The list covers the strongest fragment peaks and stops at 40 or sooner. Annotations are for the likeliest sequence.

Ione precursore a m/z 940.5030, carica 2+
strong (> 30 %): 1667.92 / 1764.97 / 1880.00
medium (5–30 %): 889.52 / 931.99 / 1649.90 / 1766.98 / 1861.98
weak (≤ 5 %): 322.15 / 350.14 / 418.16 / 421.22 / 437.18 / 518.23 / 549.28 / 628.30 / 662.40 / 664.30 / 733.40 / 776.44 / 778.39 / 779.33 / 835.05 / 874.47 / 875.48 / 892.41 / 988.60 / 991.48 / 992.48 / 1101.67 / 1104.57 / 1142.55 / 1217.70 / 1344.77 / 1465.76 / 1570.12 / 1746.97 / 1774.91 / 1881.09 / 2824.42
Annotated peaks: y6 = 776.44 | y7 = 889.52 | y8 = 988.60 | y9 = 1101.67 | y11 = 1344.77 | y14 = 1667.92 | y15 = 1764.97 | b3 = 350.14 | b4 = 437.18 | b6 = 664.30 | b7 = 779.33 | b8 = 892.41 | b9 = 991.48 | b10 = 1104.57 | y14-H2O = 1649.90 | y15-H2O = 1746.97 | y15-NH3++ = 874.47 | b5-H2O = 518.23 | a3 = 322.15 | precursor-NH3++ = 931.99 | precursor = 1880.00 | PHSV internal = 421.22 | PHSVQ internal = 549.28
Interpretation: DPHSVQDIVLNLFVQR
Assignment confidence: 99%
Elemental formula: C84H134N24O25 | Precursor mass error: -2.0 ppm | Cleavages seen: 10 of 15 | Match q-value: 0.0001 | Neutral mass: 1878.991 Da | Residues whose order the peaks leave open: N11-R16

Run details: The protease used was trypsin. Spectra from timsTOF Pro.